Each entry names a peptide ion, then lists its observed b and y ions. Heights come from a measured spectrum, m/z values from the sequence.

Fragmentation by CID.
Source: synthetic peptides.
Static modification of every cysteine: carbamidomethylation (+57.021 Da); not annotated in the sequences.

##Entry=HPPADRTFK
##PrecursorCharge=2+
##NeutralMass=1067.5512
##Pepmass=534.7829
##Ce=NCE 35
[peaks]
202.11[0.3] = b4++
235.12[10.2] = b2
259.62[0.8] = b5++
276.17[1.3] = y4++
294.18[0.7] = y2
337.67[2.0] = b6++
369.20[2.1] = y6++
388.20[0.7] = b7++
395.23[1.4] = y3
417.73[1.8] = y7++
461.73[17.8] = b8++
466.25[100.0] = y8++
518.24[14.1] = b5
551.33[3.3] = y4
666.36[0.5] = y5
674.34[2.3] = b6
737.39[5.3] = y6
775.38[0.4] = b7
834.45[14.2] = y7
922.45[1.5] = b8
931.50[8.3] = y8

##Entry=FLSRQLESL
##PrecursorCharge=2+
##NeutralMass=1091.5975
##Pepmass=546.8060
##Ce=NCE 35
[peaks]
219.13[43.4] = y2
252.65[0.1] = b4++
261.16[15.5] = b2
348.18[11.8] = y3
348.19[11.8] = b3
373.21[1.3] = y6++
373.22[1.3] = b6++
416.73[1.8] = y7++
437.74[13.7] = b7++
461.26[4.9] = y4
473.27[3.7] = y8++
481.26[75.8] = b8++
504.29[5.1] = b4
589.32[3.2] = y5
632.35[7.2] = b5
745.42[43.6] = y6
745.44[43.6] = b6
832.45[50.7] = y7
874.48[100.0] = b7
945.54[1.4] = y8
961.51[10.5] = b8

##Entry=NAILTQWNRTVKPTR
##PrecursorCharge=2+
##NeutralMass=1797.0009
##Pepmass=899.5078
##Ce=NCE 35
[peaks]
276.17[4.9] = y2
299.17[26.5] = b3
373.22[47.7] = y3
412.26[10.0] = b4
429.27[2.9] = y7++
486.29[6.5] = y8++
501.31[35.6] = y4
513.30[13.8] = b5
549.30[5.0] = b9++
579.33[7.3] = y9++
600.38[31.8] = y5
641.36[7.6] = b6
643.36[13.6] = y10++
649.35[2.1] = b11++
693.88[15.2] = y11++
701.43[53.5] = y6
713.40[11.0] = b12++
750.43[17.2] = y12++
761.93[21.1] = b13++
812.45[27.3] = b14++
827.44[14.1] = b7
842.49[34.0] = y14++
857.53[28.2] = y7
941.48[2.3] = b8
971.57[5.4] = y8
1097.59[43.0] = b9
1157.65[6.4] = y9
1198.63[20.8] = b10
1285.71[4.7] = y10
1297.70[54.4] = b11
1386.76[6.6] = y11
1425.80[100.0] = b12
1522.85[7.0] = b13
1612.93[0.4] = y13
1623.90[18.4] = b14

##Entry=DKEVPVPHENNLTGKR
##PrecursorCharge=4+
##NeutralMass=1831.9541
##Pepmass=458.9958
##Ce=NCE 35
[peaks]
152.11[0.4] = y2++
154.43[0.5] = y4+++
175.12[17.3] = y1
180.62[1.6] = y3++
187.09[4.9] = b3++
192.13[0.5] = y5+++
230.14[4.4] = y6+++
231.15[4.4] = y4++
244.13[14.9] = b2
268.16[2.5] = y7+++
285.15[12.7] = b5++
303.21[9.2] = y2
311.17[4.8] = y8+++
334.68[4.5] = b6++
344.51[5.5] = b9+++
344.71[15.6] = y6++
360.24[21.9] = y3
373.17[9.5] = b3
382.52[8.6] = b10+++
383.21[26.6] = b7++
389.21[100.0] = y10+++
401.73[32.8] = y7++
420.54[44.5] = b11+++
422.23[32.0] = y11+++
454.58[0.1] = y12+++
458.23[0.5] = b12+++
461.28[5.3] = y4
466.25[10.6] = y8++
472.24[30.9] = b4
487.60[34.5] = y13+++
516.26[9.9] = b9++
530.62[26.4] = y14+++
534.78[39.3] = y9++
569.29[18.9] = b5
573.28[42.3] = b10++
573.32[42.3] = y15+++
574.37[42.5] = y5
583.31[98.8] = y10++
630.30[54.6] = b11++
632.84[6.9] = y11++
668.36[15.5] = b6
681.37[43.6] = y12++
686.85[5.6] = b12++
688.41[12.3] = y6
737.37[0.9] = b13++
765.41[0.9] = b7
795.42[0.5] = y14++
802.45[1.9] = y7
859.47[0.6] = y15++
902.47[0.5] = b8
931.50[1.6] = y8
1031.52[0.1] = b9
1068.55[0.1] = y9
1165.61[0.1] = y10

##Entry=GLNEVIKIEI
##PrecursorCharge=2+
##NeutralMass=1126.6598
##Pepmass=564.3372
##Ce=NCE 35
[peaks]
171.11[0.7] = b2
261.14[10.1] = y2
285.16[1.7] = b3
357.74[0.8] = y6++
374.23[7.2] = y3
377.73[0.5] = b7++
414.20[7.8] = b4
422.26[1.3] = y7++
434.27[2.2] = b8++
479.28[23.4] = y8++
498.79[100.0] = b9++
502.32[31.5] = y4
513.27[22.8] = b5
535.83[9.0] = y9++
615.41[35.1] = y5
626.35[23.5] = b6
714.48[18.1] = y6
754.45[6.9] = b7
843.52[5.7] = y7
867.53[46.4] = b8
957.56[5.4] = y8
996.57[33.8] = b9

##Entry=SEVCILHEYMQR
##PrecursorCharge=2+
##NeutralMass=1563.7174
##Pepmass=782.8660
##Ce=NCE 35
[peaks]
303.18[2.0] = y2
316.15[5.7] = b3
420.21[0.3] = b7++
432.20[1.6] = y6++
434.22[6.9] = y3
476.18[8.7] = b4
488.74[2.6] = y7++
545.28[3.8] = y8++
566.26[1.6] = b9++
589.27[7.8] = b5
597.28[33.1] = y4
625.29[31.4] = y9++
631.78[1.0] = b10++
674.83[62.0] = y10++
695.81[0.6] = b11++
702.35[5.9] = b6
726.32[47.8] = y5
739.35[1.8] = y11++
839.41[18.2] = b7
863.38[100.0] = y6
968.45[19.5] = b8
976.47[81.9] = y7
1089.55[20.9] = y8
1131.51[10.0] = b9
1249.58[11.9] = y9
1262.55[4.7] = b10
1348.65[2.3] = y10
1390.61[7.8] = b11

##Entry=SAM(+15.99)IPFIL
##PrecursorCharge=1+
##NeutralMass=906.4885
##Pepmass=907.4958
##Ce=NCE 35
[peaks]
245.19[0.1] = y2
306.11[1.2] = b3
392.25[0.5] = y3
419.20[3.6] = b4
489.31[49.9] = y4
516.25[2.0] = b5
602.39[4.9] = y5
663.32[13.3] = b6
749.43[8.1] = y6
776.40[100.0] = b7
820.46[2.3] = y7

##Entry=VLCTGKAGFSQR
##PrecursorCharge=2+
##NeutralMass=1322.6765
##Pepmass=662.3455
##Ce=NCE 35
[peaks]
213.16[5.1] = b2
303.18[1.9] = y2
330.18[0.3] = b6++
333.17[0.1] = y6++
373.19[9.9] = b3
390.21[9.7] = y3
394.21[0.6] = b8++
397.22[1.3] = y7++
425.73[0.8] = y8++
467.74[1.0] = b9++
474.24[2.2] = b4
476.25[5.8] = y9++
511.26[0.5] = b10++
531.26[4.1] = b5
537.28[6.4] = y4
556.27[100.0] = y10++
575.29[1.8] = b11++
594.30[42.2] = y5
612.81[36.9] = y11++
665.34[5.8] = y6
730.39[15.2] = b7
787.41[2.5] = b8
793.43[14.1] = y7
850.45[37.1] = y8
934.48[6.7] = b9
951.50[35.9] = y9
1021.51[1.4] = b10
1111.53[20.8] = y10
1149.57[3.3] = b11
1224.62[0.2] = y11

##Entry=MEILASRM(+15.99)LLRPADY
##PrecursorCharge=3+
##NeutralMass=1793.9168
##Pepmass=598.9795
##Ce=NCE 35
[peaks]
182.08[1.2] = y1
261.09[12.8] = b2
297.11[0.8] = y2
311.15[0.1] = y5++
368.15[0.1] = y3
374.17[7.0] = b3
401.22[2.3] = b7++
424.24[0.2] = y7++
465.20[3.8] = y4
474.74[2.5] = b8++
487.26[2.2] = b4
497.75[0.5] = y8++
531.28[2.7] = b9++
558.30[1.7] = b5
575.81[1.5] = y9++
587.82[2.6] = b10++
619.32[11.2] = y10++
621.30[3.5] = y5
645.33[0.7] = b6
654.84[17.1] = y11++
665.87[12.8] = b11++
711.38[47.4] = y12++
714.40[0.3] = b12++
734.38[3.5] = y6
749.92[2.9] = b13++
767.92[100.0] = y13++
801.43[0.7] = b7
807.43[25.9] = b14++
832.45[23.4] = y14++
847.47[1.0] = y7
948.46[0.6] = b8
994.50[1.0] = y8
1061.55[0.3] = b9

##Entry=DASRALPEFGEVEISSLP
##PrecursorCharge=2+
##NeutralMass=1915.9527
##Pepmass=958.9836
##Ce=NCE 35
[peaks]
316.19[2.7] = y3
403.22[1.3] = y4
430.20[0.6] = b4
494.25[3.1] = b9++
501.24[3.8] = b5
516.30[1.2] = y5
587.28[2.2] = b11++
614.33[21.6] = b6
645.35[0.8] = y6
701.34[8.0] = b13++
711.38[3.9] = b7
744.41[1.9] = y7
757.88[20.5] = b14++
801.39[15.9] = b15++
822.44[8.2] = y15++
840.42[8.3] = b8
844.91[19.3] = b16++
873.46[3.6] = y8
901.45[100.0] = b17++
901.47[100.0] = y17++
930.48[20.8] = y9
987.49[5.9] = b9
1044.51[1.2] = b10
1077.55[1.2] = y10
1173.55[2.9] = b11
1272.62[3.4] = b12
1303.64[17.4] = y12
1401.66[3.7] = b13
1416.73[0.3] = y13
1514.75[3.2] = b14
1601.78[0.8] = b15
1688.81[3.0] = b16
1801.90[1.3] = b17
1801.93[1.3] = y17

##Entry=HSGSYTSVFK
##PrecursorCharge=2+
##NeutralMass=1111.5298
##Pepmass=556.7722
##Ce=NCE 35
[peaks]
225.10[44.4] = b2
282.12[1.7] = b3
294.18[29.6] = y2
317.14[0.2] = b6++
360.65[0.4] = b7++
369.15[3.1] = b4
372.70[1.0] = y6++
393.25[4.1] = y3
410.19[1.5] = b8++
416.22[21.7] = y7++
480.28[7.4] = y4
488.24[2.7] = y9++
532.22[10.5] = b5
581.33[5.6] = y5
633.26[3.4] = b6
720.29[3.5] = b7
744.39[8.9] = y6
819.36[27.7] = b8
831.42[11.9] = y7
888.45[100.0] = y8
966.43[24.3] = b9
975.48[93.8] = y9

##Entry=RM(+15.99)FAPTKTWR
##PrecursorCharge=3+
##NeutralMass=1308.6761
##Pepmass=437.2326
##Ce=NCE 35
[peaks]
152.58[0.2] = b2++
175.12[9.2] = y1
181.10[1.8] = y2++
226.11[4.6] = b3++
231.63[2.1] = y3++
261.63[11.6] = b4++
295.67[12.5] = y4++
304.14[6.3] = b2
310.15[3.8] = b5++
346.20[1.9] = y5++
361.20[19.3] = y2
394.72[43.5] = y6++
451.21[28.0] = b3
462.25[100.0] = y3
475.25[5.2] = b8++
503.78[1.3] = y8++
522.25[52.6] = b4
568.29[3.0] = b9++
577.29[4.3] = y9++
590.34[32.1] = y4
619.30[0.5] = b5
691.39[12.8] = y5
720.35[20.8] = b6
788.44[18.9] = y6
848.44[1.5] = b7
859.48[0.4] = y7
949.49[0.1] = b8
1006.55[0.4] = y8

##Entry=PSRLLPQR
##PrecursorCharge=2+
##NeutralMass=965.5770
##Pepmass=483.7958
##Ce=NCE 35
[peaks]
175.12[57.5] = y1
185.09[10.7] = b2
257.16[5.0] = y4++
284.18[5.2] = b5++
303.18[6.2] = y2
341.19[49.8] = b3
391.75[44.4] = y6++
396.74[13.6] = b7++
400.23[62.6] = y3
435.27[18.8] = y7++
454.28[36.3] = b4
513.31[31.1] = y4
567.36[94.2] = b5
626.40[93.7] = y5
664.41[10.6] = b6
782.50[12.7] = y6
792.47[100.0] = b7
869.53[1.7] = y7